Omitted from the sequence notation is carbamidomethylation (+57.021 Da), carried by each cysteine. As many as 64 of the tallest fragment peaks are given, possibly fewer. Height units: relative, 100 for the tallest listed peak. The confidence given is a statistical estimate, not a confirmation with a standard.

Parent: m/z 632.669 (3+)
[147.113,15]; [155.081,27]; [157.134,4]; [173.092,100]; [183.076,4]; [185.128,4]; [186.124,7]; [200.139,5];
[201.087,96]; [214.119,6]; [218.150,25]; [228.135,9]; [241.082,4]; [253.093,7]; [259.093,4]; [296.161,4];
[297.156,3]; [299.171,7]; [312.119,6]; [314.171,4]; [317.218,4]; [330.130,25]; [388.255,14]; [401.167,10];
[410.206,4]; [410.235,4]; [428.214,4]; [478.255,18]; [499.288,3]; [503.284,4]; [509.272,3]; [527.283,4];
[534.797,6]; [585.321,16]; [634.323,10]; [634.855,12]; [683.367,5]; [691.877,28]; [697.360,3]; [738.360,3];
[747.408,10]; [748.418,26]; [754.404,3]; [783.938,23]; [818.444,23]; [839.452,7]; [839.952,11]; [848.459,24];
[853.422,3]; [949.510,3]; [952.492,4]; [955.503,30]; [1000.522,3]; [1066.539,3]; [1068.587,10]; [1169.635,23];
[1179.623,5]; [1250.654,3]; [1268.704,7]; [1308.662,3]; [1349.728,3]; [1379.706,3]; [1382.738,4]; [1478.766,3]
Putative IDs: {"AEEALNVTLHAIMDAVAK": 0.99}
Formula: C82H138N22O27S; Monoisotopic mass: 1894.9822 Da; Backbone bonds with an ion: 16 of 17; Measured neutral mass: 1894.985 Da; Order not fixed by the main ion series: A1-E2
What each peak is:
- y1, 147.113
- y2, 218.150
- y3, 317.218
- y4, 388.255
- y5, 503.284
- y6, 634.323
- y7, 747.408
- y8, 818.444
- y9, 955.503
- y9²⁺, 478.255
- y10, 1068.587
- y10²⁺, 534.797
- y11, 1169.635
- y11²⁺, 585.321
- y12, 1268.704
- y12²⁺, 634.855
- y13, 1382.738
- y13²⁺, 691.877
- y14²⁺, 748.418
- y15²⁺, 783.938
- y16²⁺, 848.459
- b2, 201.087
- b3, 330.130
- b4, 401.167
- b13²⁺, 697.360
- y2-H2O, 200.139
- y13-NH3²⁺, 683.367
- y16-H2O²⁺, 839.452
- y16-NH3²⁺, 839.952
- b2-H2O, 183.076
- b3-H2O, 312.119
- a2, 173.092
- internal AL-CO, 157.134
- internal AL, 185.128
- internal NV-CO, 186.124
- internal NV, 214.119
- internal LN, 228.135
- internal EE-H2O, 241.082
- internal EE, 259.093
- internal EAL-H2O, 296.161
- internal ALN, 299.171
- internal EAL, 314.171
- internal EALN, 428.214

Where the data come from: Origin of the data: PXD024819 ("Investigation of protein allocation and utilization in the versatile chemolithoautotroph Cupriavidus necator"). Sample: Cupriavidus necator H16. The peptides result from digestion with trypsin. Instrument: Q Exactive HF (fragmentation by HCD).